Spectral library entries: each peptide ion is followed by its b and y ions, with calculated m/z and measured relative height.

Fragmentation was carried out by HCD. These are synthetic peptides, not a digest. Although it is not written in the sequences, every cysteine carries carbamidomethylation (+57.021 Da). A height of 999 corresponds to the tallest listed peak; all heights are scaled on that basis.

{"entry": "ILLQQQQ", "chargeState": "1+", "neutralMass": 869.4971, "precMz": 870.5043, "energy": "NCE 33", "mzs": [147.076, 227.175, 275.135, 340.259, 403.194, 468.318, 531.252, 596.377, 644.336, 724.435], "intensities": [500, 999, 290, 310, 280, 290, 80, 240, 130, 100], "annotation": ["y1", "b2", "y2", "b3", "y3", "b4", "y4", "b5", "y5", "b6"]}

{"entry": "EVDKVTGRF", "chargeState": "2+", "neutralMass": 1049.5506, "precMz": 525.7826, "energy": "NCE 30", "mzs": [166.086, 229.118, 344.145, 354.214, 379.209, 411.727, 443.243, 461.261, 472.240, 480.257, 571.309, 579.325, 707.420, 822.447, 921.515], "intensities": [120, 150, 50, 350, 240, 569, 390, 240, 100, 999, 130, 939, 260, 699, 90], "annotation": ["y1", "b2", "b3", "y6^2", "y3", "y7^2", "b8^2", "y8^2", "b4", "y4", "b5", "y5", "y6", "y7", "y8"]}

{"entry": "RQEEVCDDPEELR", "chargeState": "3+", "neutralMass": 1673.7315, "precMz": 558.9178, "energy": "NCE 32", "mzs": [175.119, 272.130, 285.167, 288.203, 321.664, 322.174, 379.688, 414.210, 417.246, 517.216, 543.252, 546.288, 642.321, 643.341, 758.368, 802.351, 873.395, 917.378, 1032.405, 1033.426], "intensities": [50, 40, 40, 110, 30, 400, 20, 90, 100, 30, 599, 160, 579, 999, 120, 50, 170, 60, 170, 160], "annotation": ["y1", "b4^2", "b2", "y2", "b5^2", "y5^2", "y6^2", "b3", "y3", "y8^2", "b4", "y4", "b5", "y5", "y6", "b6", "y7", "b7", "b8", "y8"]}

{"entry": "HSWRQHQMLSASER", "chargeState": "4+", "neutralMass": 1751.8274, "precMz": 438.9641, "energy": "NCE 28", "mzs": [175.119, 196.100, 225.098, 231.619, 275.135, 284.143, 304.162, 320.823, 364.503, 391.194, 402.198, 416.702, 431.209, 462.231, 480.731, 539.263, 546.251, 549.263, 602.793, 646.309, 662.347, 695.337, 793.387, 808.392, 832.396], "intensities": [90, 10, 30, 10, 20, 10, 30, 460, 100, 290, 30, 260, 60, 260, 919, 20, 529, 999, 80, 40, 180, 20, 30, 10, 30], "annotation": ["y1", "y3^2", "b2", "y4^2", "y5^2", "b4^2", "y2", "b7^3", "b8^3", "y3", "b9^3", "b6^2", "b10^3", "y4", "b7^2", "y13^3", "b8^2", "y5", "b9^2", "b10^2", "y6", "b5", "y7", "y13^2", "b6"]}

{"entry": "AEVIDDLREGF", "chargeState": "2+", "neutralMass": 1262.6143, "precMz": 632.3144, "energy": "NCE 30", "mzs": [166.086, 201.087, 223.108, 300.155, 413.239, 482.740, 508.251, 621.336, 736.362, 851.389, 912.479, 964.473, 1041.521, 1063.542, 1098.543], "intensities": [60, 999, 30, 519, 50, 20, 110, 450, 250, 869, 30, 739, 10, 320, 10], "annotation": ["y1", "b2", "y2", "b3", "b4", "y8^2", "y4", "y5", "y6", "y7", "b8", "y8", "b9", "y9", "b10"]}

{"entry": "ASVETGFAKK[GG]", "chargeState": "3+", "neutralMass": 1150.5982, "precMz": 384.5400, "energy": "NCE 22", "mzs": [131.081, 159.076, 230.648, 258.145, 304.182, 383.216, 387.187, 389.251, 447.738, 460.288, 497.272, 540.788, 545.257, 607.356, 664.378, 765.425, 894.468], "intensities": [480, 549, 60, 30, 70, 280, 50, 260, 160, 699, 330, 180, 110, 350, 639, 999, 440], "annotation": ["y1^2", "b2", "y3^2", "b3", "y4^2", "y6^2", "b4", "y2", "y7^2", "y3", "y8^2", "y9^2", "b6", "y4", "y5", "y6", "y7"]}

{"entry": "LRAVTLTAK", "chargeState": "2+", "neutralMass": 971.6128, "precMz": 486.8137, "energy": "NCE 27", "mzs": [147.113, 218.150, 270.192, 319.198, 327.719, 378.242, 533.329, 541.346, 654.430, 703.435, 755.477, 826.515], "intensities": [829, 509, 70, 240, 60, 100, 70, 140, 390, 280, 729, 999], "annotation": ["y1", "y2", "b2", "y3", "b6^2", "b7^2", "y5", "b5", "b6", "y7", "b7", "b8"]}

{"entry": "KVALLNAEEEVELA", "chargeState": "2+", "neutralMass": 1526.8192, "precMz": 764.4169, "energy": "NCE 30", "mzs": [203.139, 299.208, 332.182, 412.292, 484.774, 525.376, 549.295, 598.830, 639.419, 663.351, 710.456, 839.499, 968.541, 1097.584, 1196.652, 1325.695], "intensities": [639, 80, 90, 160, 110, 260, 460, 70, 50, 110, 110, 230, 330, 999, 519, 909], "annotation": ["y2", "b3", "y3", "b4", "b9^2", "b5", "b10^2", "b11^2", "b6", "b12^2", "b7", "b8", "b9", "b10", "b11", "b12"]}

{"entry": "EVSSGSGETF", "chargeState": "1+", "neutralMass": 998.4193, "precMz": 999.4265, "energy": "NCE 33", "mzs": [166.086, 229.118, 267.134, 316.150, 460.204, 540.230, 547.236, 597.251, 604.257, 684.284, 733.300, 771.316, 834.348], "intensities": [240, 390, 999, 120, 130, 170, 150, 240, 130, 170, 180, 160, 100], "annotation": ["y1", "b2", "y2", "b3", "b5", "y5", "b6", "y6", "b7", "y7", "b8", "y8", "b9"]}

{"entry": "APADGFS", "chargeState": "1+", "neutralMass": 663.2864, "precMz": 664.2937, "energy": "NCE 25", "mzs": [169.097, 240.134, 253.118, 355.161, 412.183, 425.167, 559.251, 593.257], "intensities": [180, 240, 140, 609, 440, 100, 999, 380], "annotation": ["b2", "b3", "y2", "b4", "b5", "y4", "b6", "y6"]}